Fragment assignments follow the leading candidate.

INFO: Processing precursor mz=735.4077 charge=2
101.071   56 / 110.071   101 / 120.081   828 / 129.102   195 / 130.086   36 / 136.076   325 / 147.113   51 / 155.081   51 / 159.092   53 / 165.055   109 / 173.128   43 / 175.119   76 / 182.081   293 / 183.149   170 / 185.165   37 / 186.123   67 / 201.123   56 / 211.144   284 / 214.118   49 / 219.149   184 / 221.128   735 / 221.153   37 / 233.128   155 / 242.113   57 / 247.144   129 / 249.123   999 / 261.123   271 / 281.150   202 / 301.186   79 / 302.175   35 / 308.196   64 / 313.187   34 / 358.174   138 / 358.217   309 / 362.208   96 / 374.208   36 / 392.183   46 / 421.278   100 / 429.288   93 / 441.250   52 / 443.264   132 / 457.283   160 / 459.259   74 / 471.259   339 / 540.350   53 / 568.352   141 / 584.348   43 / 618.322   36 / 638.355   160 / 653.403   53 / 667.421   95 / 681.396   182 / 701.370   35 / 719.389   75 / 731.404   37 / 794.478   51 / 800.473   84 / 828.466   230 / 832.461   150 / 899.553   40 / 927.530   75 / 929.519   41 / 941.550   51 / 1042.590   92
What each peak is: y1 182.081; y2 281.150; y5 638.355; b2 249.123; b3 362.208; b4 459.259; b7 832.461; b8 929.519; b9 1042.590; b4-H2O 441.250; b6-H2O 701.370; a2 221.128; internal IP-CO 183.149; internal IP 211.144; internal FV-CO 219.149; internal PY-CO 233.128; internal FV 247.144; internal PY 261.123; internal PLP 308.196; internal PYP 358.174; internal IPY 374.208; internal PLPL 421.278; internal PLFV 457.283; internal IPYP 471.259; internal PLPLF 568.352; internal PLPLFV 667.421; internal PYPLPL 681.396; F immonium 120.081; Y immonium 136.076
Proposed sequence: TFIPYPLPLFVY 0.99
PTMs: none
Share of listed intensity explained: 71%
Bonds covered: 8 of 11
Protein: NADH dehydrogenase [ubiquinone] 1 alpha subcomplex subunit 9, mitochondrial (Ndufa9, Q9DC69)
Species: Mus musculus
Neutral mass: 1468.801 Da
Termini: one end was not made by the enzyme
Order taken from the database: T1-F2, Y5-L7

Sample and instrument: Sample: Mus musculus. Sample details: genotype: wild type; material: heart; extract: integral membrane fraction (carbonate-extracted); time: adult. The peptides come from proteins digested with trypsin.